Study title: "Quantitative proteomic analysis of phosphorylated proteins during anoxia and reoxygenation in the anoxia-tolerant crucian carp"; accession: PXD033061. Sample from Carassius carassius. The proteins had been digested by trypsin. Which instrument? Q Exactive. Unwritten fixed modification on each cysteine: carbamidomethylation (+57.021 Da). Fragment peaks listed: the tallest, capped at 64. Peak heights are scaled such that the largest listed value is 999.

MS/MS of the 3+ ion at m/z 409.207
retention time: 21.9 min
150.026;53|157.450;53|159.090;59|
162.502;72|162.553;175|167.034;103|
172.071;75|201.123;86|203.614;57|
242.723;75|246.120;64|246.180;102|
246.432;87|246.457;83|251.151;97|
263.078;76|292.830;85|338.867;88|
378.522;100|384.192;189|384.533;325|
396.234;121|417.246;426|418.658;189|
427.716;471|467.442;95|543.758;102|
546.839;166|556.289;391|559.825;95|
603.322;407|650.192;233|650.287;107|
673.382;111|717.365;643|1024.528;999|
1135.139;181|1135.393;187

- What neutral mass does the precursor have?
  Mass (neutral) 1224.599 Da, computed as (m/z − 1.00728) × 3.

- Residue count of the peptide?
  Number of residues: 12.

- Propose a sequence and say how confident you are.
  #1 GGSGLHNWGNVK (prob. 99%)

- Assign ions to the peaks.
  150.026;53 ?|157.450;53 ?|159.090;59 immonium W|
162.502;72 ?|162.553;175 ?|167.034;103 ?|
172.071;75 int(GN)|201.123;86 ?|203.614;57 ?|
242.723;75 ?|246.120;64 b6-H2O++|246.180;102 y2|
246.432;87 ?|246.457;83 ?|251.151;97 int(LH)|
263.078;76 ?|292.830;85 ?|338.867;88 ?|
378.522;100 ?|384.192;189 ?|384.533;325 ?|
396.234;121 ?|417.246;426 y4|418.658;189 ?|
427.716;471 y7++|467.442;95 ?|543.758;102 ?|
546.839;166 ?|556.289;391 y10++|559.825;95 ?|
603.322;407 y5|650.192;233 ?|650.287;107 ?|
673.382;111 ?|717.365;643 y6|1024.528;999 y9|
1135.139;181 ?|1135.393;187 ?